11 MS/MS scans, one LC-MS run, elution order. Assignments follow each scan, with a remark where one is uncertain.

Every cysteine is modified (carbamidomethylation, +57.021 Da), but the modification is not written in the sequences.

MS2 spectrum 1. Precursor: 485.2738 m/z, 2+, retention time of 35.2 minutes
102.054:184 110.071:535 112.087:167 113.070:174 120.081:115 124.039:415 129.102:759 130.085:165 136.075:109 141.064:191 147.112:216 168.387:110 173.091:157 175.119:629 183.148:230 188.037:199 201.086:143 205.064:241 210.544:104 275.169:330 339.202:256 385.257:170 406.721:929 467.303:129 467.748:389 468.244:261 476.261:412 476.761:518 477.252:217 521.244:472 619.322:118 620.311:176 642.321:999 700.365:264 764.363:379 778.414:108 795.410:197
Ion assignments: no assignments
Top hit: no peptide assigned

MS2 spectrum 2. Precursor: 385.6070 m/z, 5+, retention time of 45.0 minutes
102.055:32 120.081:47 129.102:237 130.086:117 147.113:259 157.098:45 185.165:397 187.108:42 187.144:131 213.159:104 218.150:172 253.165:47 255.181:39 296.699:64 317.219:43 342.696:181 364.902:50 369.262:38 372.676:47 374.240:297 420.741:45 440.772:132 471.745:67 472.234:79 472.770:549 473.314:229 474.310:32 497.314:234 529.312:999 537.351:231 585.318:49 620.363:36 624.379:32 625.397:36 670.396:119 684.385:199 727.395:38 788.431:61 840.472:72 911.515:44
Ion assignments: no assignments
Top hit: unassigned
Seems to contain ions of: VLRPAM(ox)VGVAK (3+), giving y1 147.113, b2 213.159, y2 218.150, y3 317.219, b3 369.262, y4 374.240, b5 537.351, b6 684.385, y8 788.431, b8 840.472

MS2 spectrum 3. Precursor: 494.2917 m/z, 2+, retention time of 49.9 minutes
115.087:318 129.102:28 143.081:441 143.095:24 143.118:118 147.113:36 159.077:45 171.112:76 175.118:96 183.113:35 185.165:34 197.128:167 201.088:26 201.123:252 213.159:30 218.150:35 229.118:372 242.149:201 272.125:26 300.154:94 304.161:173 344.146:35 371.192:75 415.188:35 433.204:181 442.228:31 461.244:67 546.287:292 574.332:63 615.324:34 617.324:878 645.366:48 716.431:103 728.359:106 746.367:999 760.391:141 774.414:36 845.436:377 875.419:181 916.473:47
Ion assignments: [(147.113, "y1"), (218.150, "y2"), (716.431, "y7"), (201.123, "b2"), (129.102, "y1-H2O"), (183.113, "b2-H2O")]
Top hit: SLAALKDAAK
ID confidence: 30%
Other contenders: something else, probability 70%
Likely interfering peptide: AAVEALEER (2+), giving b2 143.081, y1 175.118, b3 242.149, y2 304.161, b4 371.192, y3 433.204, b5 442.228, y4 546.287, y5 617.324, y6 746.367, y7 845.436, y8 916.473

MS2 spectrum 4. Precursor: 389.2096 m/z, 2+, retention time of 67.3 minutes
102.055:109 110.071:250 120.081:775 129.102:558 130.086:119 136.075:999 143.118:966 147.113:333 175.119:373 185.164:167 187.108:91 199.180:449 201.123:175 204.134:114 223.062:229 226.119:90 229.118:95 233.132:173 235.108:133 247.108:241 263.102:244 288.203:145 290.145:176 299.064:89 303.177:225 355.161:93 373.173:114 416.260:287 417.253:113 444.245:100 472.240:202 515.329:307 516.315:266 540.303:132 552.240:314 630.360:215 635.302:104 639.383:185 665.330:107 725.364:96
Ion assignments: no assignments
Top hit: unknown

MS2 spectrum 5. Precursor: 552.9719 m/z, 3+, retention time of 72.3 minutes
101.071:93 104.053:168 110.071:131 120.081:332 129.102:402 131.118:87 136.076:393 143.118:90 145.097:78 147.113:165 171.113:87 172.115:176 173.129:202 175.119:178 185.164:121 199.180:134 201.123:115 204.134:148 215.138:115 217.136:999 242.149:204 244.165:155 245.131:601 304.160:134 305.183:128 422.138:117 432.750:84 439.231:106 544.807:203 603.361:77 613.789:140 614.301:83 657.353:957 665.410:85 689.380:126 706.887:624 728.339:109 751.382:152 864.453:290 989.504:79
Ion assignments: [(147.113, "y1"), (204.134, "y2"), (305.183, "y3"), (989.504, "y10"), (657.353, "y13 2+"), (706.887, "y14 2+"), (245.131, "b2"), (129.102, "y1-H2O"), (201.123, "y4-NH3 2+"), (217.136, "a2"), (143.118, "internal-GL-CO"), (171.113, "internal-GL"), (215.138, "internal-LT"), (104.053, "imm M")]
Top hit: MIVPARPGLGCSLTGK
ID confidence: 90%
Other contenders: none found

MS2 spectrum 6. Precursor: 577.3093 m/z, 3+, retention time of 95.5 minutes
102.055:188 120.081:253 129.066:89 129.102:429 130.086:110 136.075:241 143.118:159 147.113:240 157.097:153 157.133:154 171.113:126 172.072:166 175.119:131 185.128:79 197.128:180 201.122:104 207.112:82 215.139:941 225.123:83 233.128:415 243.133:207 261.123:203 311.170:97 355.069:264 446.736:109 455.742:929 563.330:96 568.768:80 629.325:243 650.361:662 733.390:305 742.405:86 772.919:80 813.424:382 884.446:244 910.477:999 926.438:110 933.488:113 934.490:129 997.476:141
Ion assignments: [(147.113, "y1"), (733.390, "y7"), (884.446, "b8"), (129.102, "y1-H2O"), (130.086, "y1-NH3"), (261.123, "y2-NH3"), (102.055, "imm E")]
Top hit: LREEGLEGIGVADLMK
ID confidence: 60%
Other contenders: something else, probability 40%
Likely interfering peptide: EIPYSQFLR (2+), giving y1 175.119, b2 243.133, y4 563.330, y5 650.361, y6 813.424, y7 910.477

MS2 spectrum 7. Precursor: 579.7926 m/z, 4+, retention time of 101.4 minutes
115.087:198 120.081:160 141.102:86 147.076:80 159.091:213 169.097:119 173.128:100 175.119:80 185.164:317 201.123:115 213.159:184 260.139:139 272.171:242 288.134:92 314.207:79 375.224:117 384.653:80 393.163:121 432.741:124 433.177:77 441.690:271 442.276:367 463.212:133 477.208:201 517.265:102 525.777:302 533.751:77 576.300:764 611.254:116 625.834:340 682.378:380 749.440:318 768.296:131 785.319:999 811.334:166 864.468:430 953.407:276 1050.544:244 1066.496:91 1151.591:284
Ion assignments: [(175.119, "y1"), (272.171, "y2"), (442.276, "y4"), (749.440, "y7"), (375.224, "y7 2+"), (864.468, "y8"), (432.741, "y8 2+"), (1050.544, "y9"), (525.777, "y9 2+"), (1151.591, "y10"), (576.300, "y10 2+"), (625.834, "y11 2+"), (682.378, "y12 2+"), (785.319, "b7"), (393.163, "b7 2+"), (441.690, "b8 2+"), (953.407, "b9"), (477.208, "b9 2+"), (1066.496, "b10"), (533.751, "b10 2+"), (517.265, "y9-NH3 2+"), (768.296, "b7-NH3"), (384.653, "b7-NH3 2+"), (433.177, "b8-NH3 2+"), (141.102, "internal-PA-CO"), (169.097, "internal-PA"), (173.128, "internal-VT-CO"), (185.164, "internal-LV-CO"), (201.123, "internal-VT"), (213.159, "internal-LV"), (260.139, "internal-TW-CO"), (288.134, "internal-TW"), (314.207, "internal-LVT"), (120.081, "imm F"), (159.091, "imm W")]
Top hit: PSSHDFNPALVTWDGLHGLPR
ID confidence: 65%
Other contenders: SSPHDFNPALVTWDGLHGLPR, probability 25%

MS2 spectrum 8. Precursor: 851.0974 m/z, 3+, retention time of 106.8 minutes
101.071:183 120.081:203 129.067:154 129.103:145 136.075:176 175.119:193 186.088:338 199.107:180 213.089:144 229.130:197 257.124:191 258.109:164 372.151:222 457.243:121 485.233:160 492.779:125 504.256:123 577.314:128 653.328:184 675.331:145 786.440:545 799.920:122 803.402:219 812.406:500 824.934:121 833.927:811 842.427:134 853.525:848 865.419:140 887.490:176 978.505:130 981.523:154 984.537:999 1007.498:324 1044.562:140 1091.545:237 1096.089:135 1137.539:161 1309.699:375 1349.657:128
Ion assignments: no assignments
Top hit: not identified

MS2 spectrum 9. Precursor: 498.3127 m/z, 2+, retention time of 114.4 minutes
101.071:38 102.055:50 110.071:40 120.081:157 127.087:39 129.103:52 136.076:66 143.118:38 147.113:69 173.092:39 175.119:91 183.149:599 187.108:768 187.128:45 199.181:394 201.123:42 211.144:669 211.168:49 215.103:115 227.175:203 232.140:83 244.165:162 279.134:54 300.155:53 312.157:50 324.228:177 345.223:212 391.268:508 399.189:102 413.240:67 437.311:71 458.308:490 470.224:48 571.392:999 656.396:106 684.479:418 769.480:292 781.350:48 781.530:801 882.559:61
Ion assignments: [(175.119, "y1"), (232.140, "y2"), (345.223, "y3"), (458.308, "y4"), (571.392, "y5"), (684.479, "y6"), (781.530, "y7"), (391.268, "y7 2+"), (215.103, "b2"), (312.157, "b3"), (187.108, "a2"), (183.149, "internal-PL-CO"), (199.181, "internal-LI-CO"), (211.144, "internal-PL"), (227.175, "internal-LI"), (324.228, "internal-PLI"), (437.311, "internal-PLIL")]
Top hit: DVPLILIGR
ID confidence: 90%
Other contenders: none found

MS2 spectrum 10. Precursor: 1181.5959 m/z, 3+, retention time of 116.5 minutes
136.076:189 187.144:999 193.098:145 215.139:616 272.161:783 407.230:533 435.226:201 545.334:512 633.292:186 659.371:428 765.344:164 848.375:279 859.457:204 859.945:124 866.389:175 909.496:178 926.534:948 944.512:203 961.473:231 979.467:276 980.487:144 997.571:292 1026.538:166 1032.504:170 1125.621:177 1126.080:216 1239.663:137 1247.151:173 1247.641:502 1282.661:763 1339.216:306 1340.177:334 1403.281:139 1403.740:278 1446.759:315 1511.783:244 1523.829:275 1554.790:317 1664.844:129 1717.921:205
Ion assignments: [(545.334, "y5"), (659.371, "y6"), (926.534, "y9"), (997.571, "y10"), (1125.621, "y11"), (1239.663, "y12"), (1523.829, "y15"), (1717.921, "y17"), (859.457, "y17 2+"), (944.512, "y19 2+"), (1126.080, "y22 2+"), (1247.151, "y24 2+"), (1282.661, "y25 2+"), (1339.216, "y26 2+"), (1446.759, "y28 2+"), (1554.790, "y30 2+"), (1664.844, "y32 2+"), (215.139, "b2"), (272.161, "b3"), (435.226, "b4"), (866.389, "b8"), (979.467, "b9"), (909.496, "y9-NH3"), (633.292, "b6-H2O"), (848.375, "b8-H2O"), (961.473, "b9-H2O"), (1032.504, "b10-H2O"), (187.144, "a2"), (407.230, "a4"), (136.076, "imm Y")]
Top hit: TLGYSESQIAEIEAYAVGHGNLNQAPAVNPSTLK
ID confidence: 99%
Other contenders: none found

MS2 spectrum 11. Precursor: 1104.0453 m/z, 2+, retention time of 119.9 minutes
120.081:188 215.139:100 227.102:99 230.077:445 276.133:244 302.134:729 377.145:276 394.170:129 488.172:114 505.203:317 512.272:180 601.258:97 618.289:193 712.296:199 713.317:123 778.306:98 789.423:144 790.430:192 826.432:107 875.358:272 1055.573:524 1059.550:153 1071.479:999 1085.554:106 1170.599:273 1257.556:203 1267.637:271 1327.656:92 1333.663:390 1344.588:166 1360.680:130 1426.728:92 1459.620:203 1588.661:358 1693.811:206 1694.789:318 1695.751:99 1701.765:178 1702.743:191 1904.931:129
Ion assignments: no assignments
Top hit: unidentified
Seems to contain ions of: DNFQIEDSWPVYCEEFK (2+), giving b2 230.077, b3 377.145, b4 505.203, b5 618.289, y5 712.296, y6 875.358, y8 1071.479, y9 1257.556, y10 1344.588, y11 1459.620, y12 1588.661

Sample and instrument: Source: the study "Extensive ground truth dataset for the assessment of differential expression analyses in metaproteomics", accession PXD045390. Digestion: trypsin. Recorded with HCD fragmentation (instrument: Orbitrap Exploris 480).